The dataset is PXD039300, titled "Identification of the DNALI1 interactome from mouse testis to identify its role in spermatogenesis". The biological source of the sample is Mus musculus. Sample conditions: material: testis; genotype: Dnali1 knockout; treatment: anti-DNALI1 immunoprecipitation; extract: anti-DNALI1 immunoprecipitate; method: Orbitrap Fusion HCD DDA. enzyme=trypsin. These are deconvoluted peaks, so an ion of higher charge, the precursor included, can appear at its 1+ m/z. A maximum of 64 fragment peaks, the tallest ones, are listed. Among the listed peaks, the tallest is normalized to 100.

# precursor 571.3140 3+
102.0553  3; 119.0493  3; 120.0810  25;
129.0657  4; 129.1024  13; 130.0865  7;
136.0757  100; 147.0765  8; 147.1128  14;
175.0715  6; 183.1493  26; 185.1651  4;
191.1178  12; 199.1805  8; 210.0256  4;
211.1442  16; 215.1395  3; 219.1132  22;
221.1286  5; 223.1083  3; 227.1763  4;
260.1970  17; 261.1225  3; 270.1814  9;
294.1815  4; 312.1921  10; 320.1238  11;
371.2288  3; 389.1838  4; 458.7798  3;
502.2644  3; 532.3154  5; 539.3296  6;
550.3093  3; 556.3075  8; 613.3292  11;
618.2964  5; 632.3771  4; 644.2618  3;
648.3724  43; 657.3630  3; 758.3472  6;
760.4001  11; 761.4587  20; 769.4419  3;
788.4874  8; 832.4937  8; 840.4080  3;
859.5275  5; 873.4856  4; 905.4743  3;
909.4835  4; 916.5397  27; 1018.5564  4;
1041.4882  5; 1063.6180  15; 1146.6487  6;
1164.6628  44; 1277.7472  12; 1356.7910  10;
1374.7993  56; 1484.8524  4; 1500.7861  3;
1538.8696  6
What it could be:
* SSYPLTFGAGTKLELK, almost certain
Calculated monoisotopic mass: 1710.9192 Da
Error: +0.5 ppm
Explained intensity: 65%
Cleavages seen: 10 of 15
Measured neutral mass: 1710.920 Da
Fragment ions: {"imm(E)": 102.0553, "imm(F)": 120.0810, "internal GA": 129.0657, "y1-H2O+": 129.1024, "y1-NH3+": 130.0865, "imm(Y)": 136.0757, "a2+": 147.0765, "y1+": 147.1128, "b2+": 175.0715, "internal PL-CO": 183.1493, "internal PL": 211.1442, "internal LT": 215.1395, "y2+": 260.1970, "internal YP": 261.1225, "internal PLT-H2O": 294.1815, "internal PLT": 312.1921, "b3-H2O+": 320.1238, "y3-H2O+": 371.2288, "y9++": 458.7798, "y10++": 532.3154, "y14++": 769.4419, "y7+": 788.4874, "y8+": 859.5275, "y9+": 916.5397, "y10+": 1063.6180, "y11-H2O+": 1146.6487, "y11+": 1164.6628, "y12+": 1277.7472, "y13-H2O+": 1356.7910, "y13+": 1374.7993}